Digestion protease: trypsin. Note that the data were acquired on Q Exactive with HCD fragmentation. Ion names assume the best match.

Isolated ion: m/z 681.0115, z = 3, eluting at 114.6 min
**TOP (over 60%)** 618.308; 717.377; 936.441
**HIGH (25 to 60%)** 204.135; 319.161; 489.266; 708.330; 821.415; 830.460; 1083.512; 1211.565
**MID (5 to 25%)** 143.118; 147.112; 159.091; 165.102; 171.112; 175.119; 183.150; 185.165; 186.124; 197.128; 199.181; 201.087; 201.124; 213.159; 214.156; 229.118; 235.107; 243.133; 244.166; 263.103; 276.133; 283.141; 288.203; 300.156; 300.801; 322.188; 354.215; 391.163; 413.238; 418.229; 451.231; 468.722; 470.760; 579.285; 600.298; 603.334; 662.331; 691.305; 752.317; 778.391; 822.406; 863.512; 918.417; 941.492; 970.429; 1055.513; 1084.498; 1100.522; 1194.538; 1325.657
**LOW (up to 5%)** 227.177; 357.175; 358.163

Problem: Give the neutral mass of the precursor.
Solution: M = (m/z − 1.00728) × 3 = 2040.013 Da.

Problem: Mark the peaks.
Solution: {"y_1+": 147.112, "y_2+": 204.135, "y_3+": 319.161, "y_4+": 418.229, "y_5+": 489.266, "y_6+": 618.308, "y_7+": 717.377, "y_8+": 830.460, "b_3+": 322.188, "b_4+": 451.231, "b_5+": 579.285, "b_6+": 708.330, "b_7+": 821.415, "b_8+": 936.441, "b_8++": 468.722, "b_9+": 1083.512, "b_10+": 1211.565, "y_2-H2O+": 186.124, "y_6-H2O+": 600.298, "y_9-NH3+": 941.492, "y_9-H2O++": 470.760, "b_6-NH3+": 691.305, "b_10-NH3+": 1194.538, "a_9+": 1055.513, "internal AV-CO": 143.118, "internal AV": 171.112, "internal LV-CO": 185.165, "internal EA": 201.087, "internal ID-CO": 201.124, "internal LV": 213.159, "internal ID": 229.118, "internal DF-CO": 235.107, "internal EI": 243.133, "internal DF": 263.103, "internal FQ": 276.133, "internal VEA": 300.156, "internal EID": 358.163, "internal DFQ": 391.163, "internal LVEA": 413.238}

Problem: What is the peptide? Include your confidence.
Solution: ALHEQEIDFQLVEAVDGK, 0.99